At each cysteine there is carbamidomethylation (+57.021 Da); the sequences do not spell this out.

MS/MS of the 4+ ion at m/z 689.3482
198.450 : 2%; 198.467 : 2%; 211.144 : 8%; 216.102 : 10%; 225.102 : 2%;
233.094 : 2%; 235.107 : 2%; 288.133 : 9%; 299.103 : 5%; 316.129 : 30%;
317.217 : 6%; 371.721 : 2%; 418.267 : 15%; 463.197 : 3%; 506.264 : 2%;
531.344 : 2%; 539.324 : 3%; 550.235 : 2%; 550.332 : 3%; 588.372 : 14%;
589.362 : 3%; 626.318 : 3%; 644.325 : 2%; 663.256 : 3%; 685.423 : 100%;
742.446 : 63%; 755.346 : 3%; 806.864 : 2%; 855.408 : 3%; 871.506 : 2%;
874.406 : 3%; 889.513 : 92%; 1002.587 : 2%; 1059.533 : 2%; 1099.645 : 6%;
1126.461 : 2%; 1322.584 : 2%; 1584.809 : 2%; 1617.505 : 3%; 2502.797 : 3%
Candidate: WEFSMTTEDGKELTPIFGPGLTGLK
Match probability: 99%
Modifications: none
Calculated mass: 2753.3622 Da
Mass error: +0.5 ppm
Matched intensity: 86%
Bonds covered: 12 of 24
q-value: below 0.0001
Taxon: Sordaria macrospora
Measured neutral mass: 2753.364 Da
Order not fixed by the main ion series: W1-E2, M5-T14, G23-K25
Fragment matches:
198.450 : 2% <?>; 198.467 : 2% <?>; 211.144 : 8% <PI internal>; 216.102 : 10% <?>; 225.102 : 2% <?>;
233.094 : 2% <MT internal>; 235.107 : 2% <FS internal>; 288.133 : 9% <a2>; 299.103 : 5% <?>; 316.129 : 30% <b2>;
317.217 : 6% <y3>; 371.721 : 2% <y8++>; 418.267 : 15% <y4>; 463.197 : 3% <b3>; 506.264 : 2% <?>;
531.344 : 2% <y5>; 539.324 : 3% <?>; 550.235 : 2% <b4>; 550.332 : 3% <y11++>; 588.372 : 14% <y6>;
589.362 : 3% <?>; 626.318 : 3% <?>; 644.325 : 2% <?>; 663.256 : 3% <b5-H2O>; 685.423 : 100% <y7>;
742.446 : 63% <y8>; 755.346 : 3% <?>; 806.864 : 2% <?>; 855.408 : 3% <?>; 871.506 : 2% <y9-H2O>;
874.406 : 3% <?>; 889.513 : 92% <y9>; 1002.587 : 2% <y10>; 1059.533 : 2% <?>; 1099.645 : 6% <y11>;
1126.461 : 2% <?>; 1322.584 : 2% <?>; 1584.809 : 2% <?>; 1617.505 : 3% <?>; 2502.797 : 3% <?>

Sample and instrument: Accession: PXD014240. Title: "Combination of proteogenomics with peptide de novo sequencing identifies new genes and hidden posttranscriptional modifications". The material is from Sordaria macrospora. Sample details: strain: R19027 (wild type); genotype: wild type; genome: PRJNA391581; material: mycelium; time: 7 days; medium: BMM liquid medium; method: trypsin digestion, pH 8. Digestion enzyme: trypsin.